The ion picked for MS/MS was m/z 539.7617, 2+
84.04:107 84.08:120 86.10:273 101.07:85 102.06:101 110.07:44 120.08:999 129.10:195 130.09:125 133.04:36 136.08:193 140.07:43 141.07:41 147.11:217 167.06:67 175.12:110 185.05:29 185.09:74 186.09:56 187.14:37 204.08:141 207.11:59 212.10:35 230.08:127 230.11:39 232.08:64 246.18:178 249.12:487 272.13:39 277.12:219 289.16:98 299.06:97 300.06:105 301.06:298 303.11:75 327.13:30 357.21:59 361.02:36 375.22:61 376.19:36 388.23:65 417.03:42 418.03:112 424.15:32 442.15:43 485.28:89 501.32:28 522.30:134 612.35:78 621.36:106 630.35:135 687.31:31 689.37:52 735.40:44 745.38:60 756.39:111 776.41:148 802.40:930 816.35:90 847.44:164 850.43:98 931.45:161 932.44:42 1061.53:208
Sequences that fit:
* FEGDT(fo)LVNR (90%)
PTMs: formylation on T5
Chemical formula: C46H71N13O17
Mass error: -0.2 ppm
Cleavages seen: 8 of 8
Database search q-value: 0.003
Source protein: Green fluorescent protein (GFP, P42212)
Fragment assignments:
* 120.08 = imm(F)
* 802.40 = y7
* 249.12 = a2
* 86.10 = imm(L/I)
* 277.12 = b2
* 931.45 = y8
* 630.35 = y5
* 175.12 = y1
* 84.04 = imm(E-H2O)
* 102.06 = imm(E)
* 289.16 = y2
* 612.35 = y5-H2O
* 388.23 = y3
* 745.38 = y6
* 272.13 = y2-NH3
* 501.32 = y4

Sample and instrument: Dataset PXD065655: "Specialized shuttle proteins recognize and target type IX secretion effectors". The origin of the sample is Flavobacterium johnsoniae. Experimental condition: strain: CJ1827 (streptomycin-resistant derivative of ATCC 17061); material: cell lysate; medium: Casitone Yeast Extract (CYE); extract: anti-GFP co-immunoprecipitation after DSSO cross-linking. Cleaved with trypsin. The spectra were recorded on Q Exactive Plus. Fragments with a clear isotope pattern were recalculated as singly charged ions.